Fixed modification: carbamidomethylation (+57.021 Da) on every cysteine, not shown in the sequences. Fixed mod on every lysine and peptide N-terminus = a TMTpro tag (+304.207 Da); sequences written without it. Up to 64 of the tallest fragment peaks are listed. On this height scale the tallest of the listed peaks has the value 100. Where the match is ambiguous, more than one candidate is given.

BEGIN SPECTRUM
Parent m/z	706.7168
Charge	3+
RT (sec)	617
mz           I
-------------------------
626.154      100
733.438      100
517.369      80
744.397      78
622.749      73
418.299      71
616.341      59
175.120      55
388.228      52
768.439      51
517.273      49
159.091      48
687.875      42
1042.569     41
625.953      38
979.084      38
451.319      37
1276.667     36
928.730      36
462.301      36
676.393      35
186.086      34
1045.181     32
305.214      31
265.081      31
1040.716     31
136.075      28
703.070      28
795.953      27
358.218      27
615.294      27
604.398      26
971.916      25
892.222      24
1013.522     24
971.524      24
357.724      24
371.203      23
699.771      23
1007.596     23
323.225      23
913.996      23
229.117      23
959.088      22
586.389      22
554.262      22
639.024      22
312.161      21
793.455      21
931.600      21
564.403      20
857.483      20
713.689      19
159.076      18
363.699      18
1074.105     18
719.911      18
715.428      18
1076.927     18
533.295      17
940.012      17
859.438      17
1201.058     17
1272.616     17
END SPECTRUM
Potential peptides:
1) LVSELDDANLQVENVR 99%
PTMs: only the fixed ones; Chemical formula: C84[13C]7H153N23[15N]2O32; Monoisotopic mass: 2117.1289 Da; Precursor mass error: -0.2 ppm; Matched intensity: 37%; Bonds covered: 13 of 15; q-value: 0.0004; Protein: Utrophin (UTRN, P46939); Protein positions: 1693-1708; Observed mass: 2117.129 Da
Identified fragments: 175.12 (y1+), 388.23 (y3+), 517.27 (y4+), 616.34 (y5+), 744.40 (y6+), 857.48 (y7+), 971.52 (y8+), 1042.57 (y9+), 1272.62 (y11+), 418.30 (b1+), 517.37 (b2+), 604.40 (b3+), 733.44 (b4+), 371.20 (y3-NH3+), 363.70 (y6-H2O++), 586.39 (b3-H2O+), 715.43 (b4-H2O+), 305.21 (cleaved tag)

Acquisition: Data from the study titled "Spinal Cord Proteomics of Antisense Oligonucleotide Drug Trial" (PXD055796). Sample origin: Homo sapiens. Experimental condition: run type: fraction series; material: spinal cord tissue; extract: high-pH reversed-phase peptide fraction; fraction: 54. Peptides were generated by digestion with trypsin. Measured on Orbitrap Astral (HCD).